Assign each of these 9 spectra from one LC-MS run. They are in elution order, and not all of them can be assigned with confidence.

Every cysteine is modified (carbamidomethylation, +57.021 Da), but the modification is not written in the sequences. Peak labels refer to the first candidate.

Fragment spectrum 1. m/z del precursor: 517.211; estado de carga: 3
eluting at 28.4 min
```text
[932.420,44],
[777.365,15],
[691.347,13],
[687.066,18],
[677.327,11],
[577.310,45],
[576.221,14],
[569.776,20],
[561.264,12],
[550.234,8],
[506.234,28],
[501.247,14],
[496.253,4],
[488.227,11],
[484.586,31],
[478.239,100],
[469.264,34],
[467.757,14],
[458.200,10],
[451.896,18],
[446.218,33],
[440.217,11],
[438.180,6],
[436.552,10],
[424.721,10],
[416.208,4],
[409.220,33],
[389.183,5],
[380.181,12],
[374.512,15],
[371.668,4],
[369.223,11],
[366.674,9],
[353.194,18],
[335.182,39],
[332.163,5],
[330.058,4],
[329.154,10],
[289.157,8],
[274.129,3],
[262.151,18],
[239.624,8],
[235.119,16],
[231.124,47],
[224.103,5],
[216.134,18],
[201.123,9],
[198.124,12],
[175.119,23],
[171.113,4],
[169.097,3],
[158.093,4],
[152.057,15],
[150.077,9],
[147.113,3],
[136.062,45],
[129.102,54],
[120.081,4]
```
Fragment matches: 120.08 (imm. F), 158.09 (y1-NH3), 175.12 (y1), 198.12 (b2-H2O), 216.13 (b2), 239.62 (y4-H3PO4++), 262.15 (y2), 289.16 (y5-H3PO4++), 332.16 (b7-H3PO4++), 335.18 (b3-H2O), 353.19 (b3), 389.18 (b8-H3PO4++), 409.22 (y3), 478.24 (y4-H3PO4), 550.23 (y10-H3PO4++), 576.22 (y4), 577.31 (y5-H3PO4), 691.35 (y6-H3PO4), 777.37 (b8-H3PO4)
First choice: SKHPSGS(+79.97)NVS(+79.97)FSR - tentative or SKHPS(+79.97)GSNVS(+79.97)FSR - tentative
The fragments leave the site open.
Protein: Transmembrane protein 94 (TMEM94, Q12767)
Position in protein: 509-521
Observed mass: 1548.611 Da

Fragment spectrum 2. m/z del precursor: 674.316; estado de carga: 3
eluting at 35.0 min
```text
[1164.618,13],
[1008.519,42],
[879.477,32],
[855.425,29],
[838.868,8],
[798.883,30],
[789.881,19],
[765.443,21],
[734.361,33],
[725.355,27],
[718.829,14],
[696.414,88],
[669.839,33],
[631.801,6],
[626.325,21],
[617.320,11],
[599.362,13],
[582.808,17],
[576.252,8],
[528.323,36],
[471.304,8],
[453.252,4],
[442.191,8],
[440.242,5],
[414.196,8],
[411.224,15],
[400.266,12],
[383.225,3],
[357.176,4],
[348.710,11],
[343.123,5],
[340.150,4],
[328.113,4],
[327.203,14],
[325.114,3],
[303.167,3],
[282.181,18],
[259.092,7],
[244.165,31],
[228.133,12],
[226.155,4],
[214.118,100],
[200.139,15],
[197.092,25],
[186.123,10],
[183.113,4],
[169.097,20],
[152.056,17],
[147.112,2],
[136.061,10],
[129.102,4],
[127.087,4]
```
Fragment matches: 129.10 (y1-H2O), 147.11 (y1), 169.10 (int. PA), 186.12 (a2), 197.09 (b2-NH3), 200.14 (int. NL-CO), 214.12 (b2), 226.16 (y2-H2O), 228.13 (int. NL), 244.17 (y2), 259.09 (int. EE), 327.20 (b3), 348.71 (y7++), 357.18 (int. NLE), 383.23 (y8-H3PO4++), 400.27 (y3), 440.24 (y9-H3PO4++), 471.30 (y4), 528.32 (y5), 582.81 (y12-H3PO4++), 599.36 (y6), 626.33 (y13-H3PO4++), 631.80 (y12++), 669.84 (y14-H3PO4++), 696.41 (y7), 718.83 (y14++), 734.36 (y15-H3PO4++), 798.88 (y16-H3PO4++), 838.87 (y16-H2O++), 855.43 (y17-H3PO4++), 879.48 (y9-H3PO4), 1008.52 (y10-H3PO4), 1164.62 (y12-H3PO4)
First choice: VNLEESSGVENS(+79.97)PAGARPK - confident
Cleavages seen: 11 of 18
Protein: Sec1 family domain-containing protein 1 (SCFD1, Q8WVM8)
Position in protein: 292-310
Observed mass: 2019.926 Da

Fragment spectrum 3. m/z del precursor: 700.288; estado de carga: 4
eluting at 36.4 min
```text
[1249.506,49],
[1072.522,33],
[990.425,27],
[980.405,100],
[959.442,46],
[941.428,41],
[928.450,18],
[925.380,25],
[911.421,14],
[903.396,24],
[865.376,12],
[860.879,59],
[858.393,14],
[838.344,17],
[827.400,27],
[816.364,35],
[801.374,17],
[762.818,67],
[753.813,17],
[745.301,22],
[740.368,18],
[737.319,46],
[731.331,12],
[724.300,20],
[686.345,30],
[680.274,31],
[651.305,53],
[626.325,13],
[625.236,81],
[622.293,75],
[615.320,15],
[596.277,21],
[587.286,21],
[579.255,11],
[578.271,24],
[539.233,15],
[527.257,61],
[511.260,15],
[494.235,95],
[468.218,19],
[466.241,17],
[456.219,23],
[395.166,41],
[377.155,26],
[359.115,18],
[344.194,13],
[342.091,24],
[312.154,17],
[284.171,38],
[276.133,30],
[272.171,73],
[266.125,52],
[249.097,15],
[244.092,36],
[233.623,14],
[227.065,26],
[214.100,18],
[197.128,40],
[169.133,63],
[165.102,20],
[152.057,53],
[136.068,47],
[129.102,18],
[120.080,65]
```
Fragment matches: 120.08 (imm. F), 129.10 (y1-H2O), 169.13 (int. PV-CO), 197.13 (int. PV), 244.09 (int. QD), 249.10 (b2-NH3), 266.13 (b2), 276.13 (int. FQ), 284.17 (y2), 312.15 (int. DPV), 344.19 (int. PVF), 377.16 (b3-H2O), 395.17 (b3), 466.24 (a4), 468.22 (y4-H3PO4), 494.24 (b4), 539.23 (b9++), 596.28 (y5-H3PO4), 622.29 (b5), 737.32 (b6), 762.82 (y14-H3PO4++), 816.36 (y7-H3PO4), 860.88 (y16-H3PO4++), 865.38 (b7), 903.40 (y8-H3PO4), 980.41 (b8), 990.43 (y9-H3PO4), 1249.51 (y12-H3PO4)
First choice: HQEVQDQDPVFQGSDSSGYQS(+79.97)DHK - confident
Cleavages seen: 9 of 23
Protein: DNA-directed RNA polymerase I subunit RPA43 (POLR1F, Q3B726)
Position in protein: 284-307
Observed mass: 2797.123 Da

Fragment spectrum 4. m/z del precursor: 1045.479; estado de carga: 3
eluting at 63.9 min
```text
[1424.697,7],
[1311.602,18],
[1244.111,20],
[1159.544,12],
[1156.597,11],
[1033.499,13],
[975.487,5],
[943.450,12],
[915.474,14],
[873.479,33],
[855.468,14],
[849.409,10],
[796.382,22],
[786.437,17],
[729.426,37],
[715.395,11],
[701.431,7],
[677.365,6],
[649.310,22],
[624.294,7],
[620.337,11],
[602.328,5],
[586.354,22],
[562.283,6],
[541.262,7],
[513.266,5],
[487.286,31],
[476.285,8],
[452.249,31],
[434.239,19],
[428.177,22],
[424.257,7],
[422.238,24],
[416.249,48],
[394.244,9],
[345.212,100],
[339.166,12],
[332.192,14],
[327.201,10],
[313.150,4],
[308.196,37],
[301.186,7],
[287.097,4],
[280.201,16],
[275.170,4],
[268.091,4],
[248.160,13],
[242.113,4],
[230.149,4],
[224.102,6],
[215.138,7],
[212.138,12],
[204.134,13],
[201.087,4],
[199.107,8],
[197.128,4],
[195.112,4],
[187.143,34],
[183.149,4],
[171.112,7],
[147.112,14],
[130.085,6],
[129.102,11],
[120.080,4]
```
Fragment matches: 129.10 (y1-H2O), 130.09 (y1-NH3), 147.11 (y1), 171.11 (int. VA), 187.14 (int. IT-CO), 195.11 (int. PP), 197.13 (int. PV), 199.11 (int. PT), 201.09 (int. EA), 215.14 (int. IT), 224.10 (b3-H2O), 230.15 (y2-H2O), 242.11 (b3), 248.16 (y2), 308.20 (int. PPL), 313.15 (int. PSQ), 327.20 (y3-H2O), 339.17 (b4), 345.21 (y3), 416.25 (y4), 422.24 (int. PAGPV), 424.26 (a5), 428.18 (int. PSQD), 434.24 (b5-H2O), 452.25 (b5), 476.29 (int. PPLPA), 487.29 (y5), 541.26 (int. PSQDI), 586.35 (y6), 602.33 (b7-H2O), 620.34 (b7), 624.29 (int. PVPSQD), 677.37 (b8), 715.40 (y7), 786.44 (y8), 855.47 (b10-H2O), 873.48 (b10), 915.47 (y9)
First choice: GSPPLPAGPVPSQDITLS(+79.97)S(+79.97)EEEAEVAAPTK - tentative or GSPPLPAGPVPSQDIT(+79.97)LSS(+79.97)EEEAEVAAPTK - doubtful or GSPPLPAGPVPSQDIT(+79.97)LS(+79.97)SEEEAEVAAPTK - doubtful or GSPPLPAGPVPS(+79.97)QDITLS(+79.97)SEEEAEVAAPTK - doubtful
The fragments leave the site open.
Protein: Rab-like protein 6 (RABL6, Q3YEC7)
Position in protein: 453-482
Observed mass: 3133.415 Da

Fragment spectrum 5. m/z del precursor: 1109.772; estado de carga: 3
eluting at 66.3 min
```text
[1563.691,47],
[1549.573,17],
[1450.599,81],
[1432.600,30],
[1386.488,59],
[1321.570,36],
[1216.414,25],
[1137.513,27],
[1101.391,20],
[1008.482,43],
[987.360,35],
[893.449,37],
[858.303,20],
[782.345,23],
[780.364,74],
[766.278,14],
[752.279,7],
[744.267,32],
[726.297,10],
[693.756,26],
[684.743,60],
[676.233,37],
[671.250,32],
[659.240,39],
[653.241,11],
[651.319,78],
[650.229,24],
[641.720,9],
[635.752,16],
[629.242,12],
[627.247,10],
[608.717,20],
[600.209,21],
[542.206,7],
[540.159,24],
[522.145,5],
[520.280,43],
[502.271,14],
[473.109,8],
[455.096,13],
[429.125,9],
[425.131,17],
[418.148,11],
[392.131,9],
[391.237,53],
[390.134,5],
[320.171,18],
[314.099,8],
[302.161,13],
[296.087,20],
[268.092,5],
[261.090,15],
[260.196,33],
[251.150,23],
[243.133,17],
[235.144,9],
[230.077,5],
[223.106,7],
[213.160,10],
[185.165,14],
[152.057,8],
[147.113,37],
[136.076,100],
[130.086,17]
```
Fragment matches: 130.09 (y1-NH3), 136.08 (imm. Y), 147.11 (y1), 185.17 (int. VI-CO), 213.16 (int. VI), 230.08 (int. ND), 243.13 (int. IE), 251.15 (b2), 260.20 (y2), 261.09 (int. EM), 320.17 (b3-H3PO4), 390.13 (int. EME), 391.24 (y3), 392.13 (int. MEM), 418.15 (b3), 502.27 (y4-H2O), 520.28 (y4), 600.21 (b10-NH3++), 608.72 (b10++), 629.24 (b5), 650.23 (b11-H2O++), 651.32 (y5), 659.24 (b11++), 693.76 (b12-H2O++), 744.27 (b6), 766.28 (y12-NH3++), 780.36 (y6), 782.35 (y13-H3PO4++), 858.30 (b7), 893.45 (y7), 987.36 (b8), 1008.48 (y8), 1101.39 (b9), 1137.51 (y9), 1216.41 (b10), 1321.57 (y11-H3PO4), 1386.49 (b12-H2O), 1450.60 (y12-H3PO4), 1549.57 (b13-H2O), 1563.69 (y13-H3PO4)
First choice: HLS(+79.97)PNDNENDTSYVIES(+79.97)DEDLEMEMLK - confident
Cleavages seen: 18 of 26
Protein: Bifunctional 3'-5' exonuclease/ATP-dependent helicase WRN (WRN, Q14191)
Observed mass: 3326.294 Da

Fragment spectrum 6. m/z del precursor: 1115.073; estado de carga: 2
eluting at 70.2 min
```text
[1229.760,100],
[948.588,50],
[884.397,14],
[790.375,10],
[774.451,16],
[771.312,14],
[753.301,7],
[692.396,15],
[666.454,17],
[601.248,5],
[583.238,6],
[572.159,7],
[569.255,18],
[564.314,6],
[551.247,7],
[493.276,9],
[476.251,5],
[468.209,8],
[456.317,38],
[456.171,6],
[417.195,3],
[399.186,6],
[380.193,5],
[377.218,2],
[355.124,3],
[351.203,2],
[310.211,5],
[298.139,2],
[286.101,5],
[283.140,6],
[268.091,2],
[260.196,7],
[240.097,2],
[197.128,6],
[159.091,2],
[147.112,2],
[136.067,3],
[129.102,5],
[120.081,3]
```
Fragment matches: 129.10 (y1-H2O), 147.11 (y1), 197.13 (int. PV), 260.20 (y2), 283.14 (int. PAN), 310.21 (int. IPV), 380.19 (int. PANP), 417.20 (int. TDLS), 456.32 (y4), 493.28 (int. PANPI), 564.31 (int. PALPAN), 572.16 (b5), 666.45 (y6), 948.59 (y9), 1229.76 (y12)
First choice: TSS(+79.97)TDLSDIPALPANPIPVIK - doubtful or TS(+79.97)STDLSDIPALPANPIPVIK - doubtful or TSST(+79.97)DLSDIPALPANPIPVIK - doubtful or T(+79.97)SSTDLSDIPALPANPIPVIK - doubtful
The fragments leave the site open.
Protein: Poly(A) polymerase alpha (PAPOLA, P51003)
Position in protein: 716-736
Observed mass: 2228.131 Da

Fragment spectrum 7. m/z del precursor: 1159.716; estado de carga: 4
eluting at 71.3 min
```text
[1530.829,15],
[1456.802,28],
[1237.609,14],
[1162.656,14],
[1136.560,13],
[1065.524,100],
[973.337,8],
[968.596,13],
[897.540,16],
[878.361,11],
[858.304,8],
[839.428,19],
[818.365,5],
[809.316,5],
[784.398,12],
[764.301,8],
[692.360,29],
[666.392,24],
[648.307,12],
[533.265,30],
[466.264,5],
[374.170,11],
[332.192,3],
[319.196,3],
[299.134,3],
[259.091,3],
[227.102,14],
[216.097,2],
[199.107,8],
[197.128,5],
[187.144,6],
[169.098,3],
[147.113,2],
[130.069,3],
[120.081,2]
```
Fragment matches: 120.08 (imm. F), 147.11 (y1), 169.10 (int. AP), 199.11 (int. PT), 216.10 (int. SQ), 227.10 (int. PE), 259.09 (int. EE), 319.20 (y3), 374.17 (int. PEF), 466.26 (y4), 533.27 (y9++), 648.31 (int. PPTHSQ), 692.36 (y6), 839.43 (y7), 878.36 (b8), 973.34 (b17++), 1065.52 (y9), 1136.56 (y10), 1237.61 (y11)
First choice: DDPPTHSQPDS(+79.97)DDEAEEIQWS(+79.97)DDENTATLTAPEFPEFATK - tentative or DDPPTHSQPDS(+79.97)DDEAEEIQWSDDENT(+79.97)ATLTAPEFPEFATK - doubtful or DDPPTHSQPDS(+79.97)DDEAEEIQWSDDENTAT(+79.97)LTAPEFPEFATK - doubtful or DDPPTHSQPDSDDEAEEIQWS(+79.97)DDENT(+79.97)ATLTAPEFPEFATK - doubtful
The fragments leave the site open.
Observed mass: 4634.835 Da

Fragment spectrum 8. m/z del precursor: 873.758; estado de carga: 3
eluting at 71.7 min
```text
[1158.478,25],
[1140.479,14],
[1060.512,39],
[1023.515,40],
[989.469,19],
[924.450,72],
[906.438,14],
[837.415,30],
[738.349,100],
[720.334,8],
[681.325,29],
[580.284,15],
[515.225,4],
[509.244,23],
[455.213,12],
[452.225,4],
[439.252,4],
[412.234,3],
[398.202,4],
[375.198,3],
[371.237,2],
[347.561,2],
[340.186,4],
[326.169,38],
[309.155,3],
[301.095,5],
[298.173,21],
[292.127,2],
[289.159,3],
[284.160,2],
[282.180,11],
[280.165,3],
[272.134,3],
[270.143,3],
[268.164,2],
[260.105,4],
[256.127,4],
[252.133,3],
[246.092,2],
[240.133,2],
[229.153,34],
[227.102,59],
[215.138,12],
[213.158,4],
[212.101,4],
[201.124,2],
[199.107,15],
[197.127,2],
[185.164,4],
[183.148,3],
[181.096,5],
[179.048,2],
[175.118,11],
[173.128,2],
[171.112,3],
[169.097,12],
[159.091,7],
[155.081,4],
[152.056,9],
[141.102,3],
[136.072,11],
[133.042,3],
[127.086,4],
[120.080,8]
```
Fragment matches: 133.04 (imm. C(cam)), 141.10 (int. AP-CO), 169.10 (int. AP), 171.11 (int. PT-CO), 175.12 (y1), 181.10 (int. PT-H2O), 185.16 (int. VL-CO), 197.13 (b2-H2O), 199.11 (int. PT), 213.16 (int. VL), 215.14 (b2), 227.10 (int. PE), 272.13 (y2-NH3), 282.18 (int. LAP), 289.16 (y2), 292.13 (int. AGY), 326.17 (int. PEV), 439.25 (int. PEVL), 452.23 (y3), 509.24 (y4), 515.23 (b5-H3PO4), 580.28 (y5), 681.33 (y6), 720.33 (y7-H2O), 738.35 (y7), 837.42 (y8), 906.44 (y9-H2O), 924.45 (y9), 989.47 (b9-H3PO4), 1023.52 (y10), 1060.51 (b10-H3PO4), 1140.48 (b10-H2O), 1158.48 (b10)
First choice: TLCGT(+79.97)PTYLAPEVLVSVGTAGYNR - leaning or TLCGTPT(+79.97)YLAPEVLVSVGTAGYNR - doubtful
The fragments leave the site open.
Protein: Serine/threonine-protein kinase Chk2 (CHEK2, O96017)
Position in protein: 383-406
Observed mass: 2618.252 Da

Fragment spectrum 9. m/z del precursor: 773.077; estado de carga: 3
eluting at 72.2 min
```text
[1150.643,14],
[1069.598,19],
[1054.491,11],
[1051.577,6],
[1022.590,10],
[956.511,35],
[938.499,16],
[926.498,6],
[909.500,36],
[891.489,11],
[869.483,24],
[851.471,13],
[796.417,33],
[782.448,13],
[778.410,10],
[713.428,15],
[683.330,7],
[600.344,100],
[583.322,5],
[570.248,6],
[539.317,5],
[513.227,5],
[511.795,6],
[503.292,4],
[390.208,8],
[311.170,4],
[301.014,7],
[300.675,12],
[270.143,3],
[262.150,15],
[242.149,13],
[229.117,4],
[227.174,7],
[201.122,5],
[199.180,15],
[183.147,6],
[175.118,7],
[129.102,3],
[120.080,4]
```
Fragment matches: 175.12 (y1), 199.18 (a2), 201.12 (int. LS), 227.17 (b2), 229.12 (int. DI), 242.15 (int. LQ), 262.15 (y2), 300.68 (y5++), 390.21 (y3), 503.29 (y4), 513.23 (int. PSAAAD), 539.32 (b6), 583.32 (y5-NH3), 600.34 (y5), 713.43 (y6), 778.41 (b9-H2O), 782.45 (y7-H3PO4), 796.42 (b9), 869.48 (y8-H3PO4), 891.49 (b10-H2O), 909.50 (b10), 956.51 (y9-H3PO4), 1022.59 (b11), 1054.49 (y9), 1069.60 (y10-H3PO4), 1150.64 (b12)
First choice: LLGPSAAADILQLSSS(+79.97)LPLQSR - fairly confident or LLGPSAAADILQLSS(+79.97)SLPLQSR - doubtful
The fragments leave the site open.
Cleavages seen: 13 of 21
Protein: E3 ubiquitin-protein ligase HUWE1 (HUWE1, Q7Z6Z7)
Position in protein: 2580-2601
Observed mass: 2316.209 Da

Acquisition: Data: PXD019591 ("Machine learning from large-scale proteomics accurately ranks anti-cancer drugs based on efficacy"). The sample is from Homo sapiens. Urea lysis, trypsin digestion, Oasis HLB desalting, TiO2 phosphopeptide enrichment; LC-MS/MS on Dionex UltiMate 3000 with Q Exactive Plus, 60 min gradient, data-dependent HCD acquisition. Recorded for this sample: material: cancer cell line. Proteolysis: trypsin. For these measurements the instrument was Q Exactive Plus.